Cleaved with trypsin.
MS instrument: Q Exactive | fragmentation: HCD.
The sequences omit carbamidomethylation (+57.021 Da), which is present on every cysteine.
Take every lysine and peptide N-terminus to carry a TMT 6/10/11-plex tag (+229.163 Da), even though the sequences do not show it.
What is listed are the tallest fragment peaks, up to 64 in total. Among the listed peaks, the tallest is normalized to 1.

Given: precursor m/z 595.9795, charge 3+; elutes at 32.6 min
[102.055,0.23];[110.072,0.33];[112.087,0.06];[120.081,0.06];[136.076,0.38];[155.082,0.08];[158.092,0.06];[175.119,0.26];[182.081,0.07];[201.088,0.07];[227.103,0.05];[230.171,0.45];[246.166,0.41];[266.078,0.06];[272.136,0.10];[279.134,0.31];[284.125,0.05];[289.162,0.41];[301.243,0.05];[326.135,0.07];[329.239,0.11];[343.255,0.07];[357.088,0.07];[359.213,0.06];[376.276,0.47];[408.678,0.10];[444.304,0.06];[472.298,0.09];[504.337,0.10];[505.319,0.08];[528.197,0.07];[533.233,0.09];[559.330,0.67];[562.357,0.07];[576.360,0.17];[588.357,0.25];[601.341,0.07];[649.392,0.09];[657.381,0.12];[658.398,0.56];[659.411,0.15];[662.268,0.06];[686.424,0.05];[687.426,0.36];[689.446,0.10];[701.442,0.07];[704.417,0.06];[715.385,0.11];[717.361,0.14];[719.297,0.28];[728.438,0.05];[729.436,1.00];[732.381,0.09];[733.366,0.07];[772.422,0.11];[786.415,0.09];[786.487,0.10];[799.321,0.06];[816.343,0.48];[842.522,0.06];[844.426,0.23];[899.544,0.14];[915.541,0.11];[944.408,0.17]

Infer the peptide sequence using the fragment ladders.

The neutral mass of the precursor (m/z 595.9795, 3+) is 1784.917 Da.

y-ion ladder, read starting at the C-terminus, from H2O plus a proton (19.018):
y1 175.119: +156.101 = R
y2 289.162: +114.043 = N
y4 533.233: +244.071 = possibly D + E, or M(+15.99) + P
y? 719.297: +186.064 = possibly W, or A + D, or E + G
y? 816.343: +97.046 = P
y? 944.408: +128.065 = possibly Q, or A + G
Difference between MH+ and the last y ion: 841.52 = unidentified residues

b series (read from the N-terminus; start 1.007, a proton):
b1 343.255: +342.248 = L/I with the terminal +229.16
b2 444.304: +101.049 = T
b3 559.330: +115.026 = D
b4 658.398: +99.068 = V
b5 729.436: +71.038 = A
b6 842.522: +113.086 = L/I
b7 899.544: +57.022 = G

b 899.544 plus y 816.343 differs from the neutral mass plus two protons by 71.04 = A

The steps fix LTDVALGAP{186.064}{244.071}NR, where a mass stands for residues that they leave open. Any L could be I.

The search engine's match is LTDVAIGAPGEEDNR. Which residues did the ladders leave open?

186.064 Da is GE, whose residues add up to 186.064.
244.071 Da is ED, whose residues add up to 244.070.
Its calculated mass is 1784.911 Da, and the precursor gives 1784.917.

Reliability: 99%
Assigned peaks: 175.119 = y1, 289.162 = y2, 533.233 = y4, 719.297 = y6, 816.343 = y7, 408.678 = y7^2, 944.408 = y9, 343.255 = b1, 444.304 = b2, 559.330 = b3, 658.398 = b4, 729.436 = b5, 842.522 = b6, 899.544 = b7, 158.092 = y1-NH3, 272.136 = y2-NH3, 799.321 = y7-NH3, 701.442 = a5, 155.082 = int(PG), 284.125 = int(PGE), 528.197 = int(PGEED), 102.055 = imm. E, 112.087 = imm. R-NH3, 230.171 = intact tag